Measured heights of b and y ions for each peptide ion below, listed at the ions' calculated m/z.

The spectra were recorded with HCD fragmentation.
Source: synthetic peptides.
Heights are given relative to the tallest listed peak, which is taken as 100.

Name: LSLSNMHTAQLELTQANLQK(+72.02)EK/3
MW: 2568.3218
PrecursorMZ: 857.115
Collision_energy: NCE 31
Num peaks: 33
147.113 100 y1
201.123 39 b2
276.155 25 y2
314.207 11 b3
392.195 6 b7++
401.239 4 b4
476.271 45 y3
515.282 5 b5
515.780 9 y8++
542.266 20 b10++
566.304 7 y9++
598.808 65 b11++
604.330 34 y4
663.330 37 b12++
717.414 28 y5
770.395 2 b14++
783.382 11 b7
831.457 53 y6
884.429 17 b8
902.494 99 y7
983.507 2 b18++
1030.553 43 y8
1047.536 4 b19++
1083.525 41 b10
1131.600 64 y9
1185.110 2 y20++
1196.609 18 b11
1244.684 4 y10
1325.652 42 b12
1373.727 6 y11
1438.736 2 b13
1486.811 5 y12
1786.954 2 y15

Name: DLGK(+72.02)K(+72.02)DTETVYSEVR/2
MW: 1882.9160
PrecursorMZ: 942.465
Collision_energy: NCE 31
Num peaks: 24
175.119 41 y1
229.118 51 b2
274.187 25 y2
286.140 12 b3
403.230 17 y3
427.224 2 y7++
486.256 35 b4
490.262 56 y4
653.325 63 y5
686.372 16 b5
699.841 1 y11++
752.394 23 y6
799.899 12 y12++
801.399 4 b6
853.441 65 y7
855.409 5 b14++
902.447 3 b7
982.484 26 y8
1031.489 1 b8
1083.532 44 y9
1132.537 3 b9
1198.559 100 y10
1398.675 97 y11
1655.812 8 y13

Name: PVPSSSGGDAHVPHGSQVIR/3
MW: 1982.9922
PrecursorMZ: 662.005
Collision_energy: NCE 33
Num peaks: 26
175.119 6 y1
197.128 17 b2
398.725 6 y7++
447.251 12 y8++
496.785 2 y9++
515.330 1 y4
546.259 2 b12++
565.315 2 y10++
600.833 5 y11++
602.362 2 y5
658.347 1 y12++
659.383 10 y6
686.858 1 y13++
715.368 5 y14++
758.884 6 y15++
796.442 3 y7
802.400 15 y16++
845.916 20 y17++
893.495 100 y8
894.443 23 y18++
943.977 1 y19++
992.443 2 b11
992.564 10 y9
1091.512 1 b12
1129.623 6 y10
1200.660 5 y11

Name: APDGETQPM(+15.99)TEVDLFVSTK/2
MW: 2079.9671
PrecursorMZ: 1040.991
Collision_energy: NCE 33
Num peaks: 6
147.113 8 y1
169.097 30 b2
284.124 100 b3
341.146 36 b4
470.188 76 b5
571.236 25 b6

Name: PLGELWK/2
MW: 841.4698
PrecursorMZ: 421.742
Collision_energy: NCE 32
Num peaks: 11
147.113 36 y1
211.144 31 b2
268.166 4 b3
333.192 44 y2
397.208 15 b4
446.276 20 y3
510.292 12 b5
575.319 4 y4
632.340 100 y5
696.372 1 b6
745.424 83 y6

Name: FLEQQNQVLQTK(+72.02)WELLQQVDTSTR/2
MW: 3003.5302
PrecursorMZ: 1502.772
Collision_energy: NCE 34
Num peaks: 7
175.119 34 y1
464.246 100 y4
579.273 50 y5
806.400 41 y7
934.459 50 y8
1047.543 62 y9
1289.670 72 y11

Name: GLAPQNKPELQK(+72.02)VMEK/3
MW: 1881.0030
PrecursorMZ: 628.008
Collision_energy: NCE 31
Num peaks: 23
147.113 97 y1
171.113 100 b2
242.150 31 b3
276.155 10 y2
339.203 1 b4
355.203 2 b7++
407.196 20 y3
467.261 2 b5
468.251 11 b9++
474.265 1 y7++
506.264 10 y4
587.313 34 y9++
688.880 1 b12++
708.382 10 y11++
772.411 10 y12++
803.935 5 b14++
820.937 46 y13++
834.439 6 y6
856.456 11 y14++
935.495 4 b9
1076.566 1 y8
1173.618 22 y9
1301.713 1 y10